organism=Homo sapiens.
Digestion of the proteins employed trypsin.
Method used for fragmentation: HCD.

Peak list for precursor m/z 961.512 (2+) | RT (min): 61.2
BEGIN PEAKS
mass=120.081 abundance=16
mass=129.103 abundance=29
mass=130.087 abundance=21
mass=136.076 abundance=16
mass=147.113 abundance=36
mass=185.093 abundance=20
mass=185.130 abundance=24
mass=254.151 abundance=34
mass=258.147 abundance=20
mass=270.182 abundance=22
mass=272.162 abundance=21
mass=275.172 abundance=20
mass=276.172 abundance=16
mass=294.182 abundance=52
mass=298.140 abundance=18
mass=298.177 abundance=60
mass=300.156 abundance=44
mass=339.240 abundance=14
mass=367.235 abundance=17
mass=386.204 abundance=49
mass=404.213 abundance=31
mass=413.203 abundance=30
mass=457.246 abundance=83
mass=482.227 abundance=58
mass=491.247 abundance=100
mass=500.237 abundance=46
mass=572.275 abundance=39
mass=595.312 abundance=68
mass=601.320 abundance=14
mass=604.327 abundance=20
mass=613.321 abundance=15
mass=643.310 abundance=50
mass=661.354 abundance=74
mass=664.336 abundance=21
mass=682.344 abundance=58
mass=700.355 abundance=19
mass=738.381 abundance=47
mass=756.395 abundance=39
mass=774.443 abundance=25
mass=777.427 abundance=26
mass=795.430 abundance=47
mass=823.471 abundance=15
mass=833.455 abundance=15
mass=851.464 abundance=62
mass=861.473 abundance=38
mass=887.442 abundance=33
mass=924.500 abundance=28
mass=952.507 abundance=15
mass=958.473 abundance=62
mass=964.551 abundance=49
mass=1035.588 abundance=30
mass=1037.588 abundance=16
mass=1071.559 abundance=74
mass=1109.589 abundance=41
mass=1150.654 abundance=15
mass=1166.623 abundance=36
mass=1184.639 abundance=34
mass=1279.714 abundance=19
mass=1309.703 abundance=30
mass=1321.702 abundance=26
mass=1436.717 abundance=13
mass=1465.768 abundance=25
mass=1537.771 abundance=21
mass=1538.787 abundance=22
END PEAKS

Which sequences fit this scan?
{"IASITDHLIAMLADYFK": "very high, 99%"}

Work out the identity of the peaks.
147.113 y1, 294.182 y2, 457.246 y3, 572.275 y4, 643.310 y5, 756.395 y6, 887.442 y7, 958.473 y8, 1071.559 y9, 1184.639 y10, 1321.702 y11, 661.354 y11++, 1436.717 y12, 1537.771 y13, 185.130 b2, 272.162 b3, 601.320 b6, 738.381 b7, 851.464 b8, 964.551 b9, 1035.588 b10, 1166.623 b11, 1279.714 b12, 1465.768 b14, 129.103 y1-H2O, 130.087 y1-NH3, 276.172 y2-H2O, 254.151 b3-H2O, 367.235 b4-H2O, 833.455 b8-H2O, 823.471 a8, 952.507 precursor-H2O++, 300.156 internal LAD, 120.081 F immonium, 136.076 Y immonium, 1538.787 y13 isotope

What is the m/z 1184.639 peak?
You are looking at y10 at m/z 1184.639, which corresponds to the last 10 residues (LIAMLADYFK), charge 1+.

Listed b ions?
b2, b3, b6, b7, b8, b9, b10, b11, b12 and b14.

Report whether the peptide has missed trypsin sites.
No, none.

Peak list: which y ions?
y1, y2, y3, y4, y5, y6, y7, y8, y9, y10, y11, y12 and y13.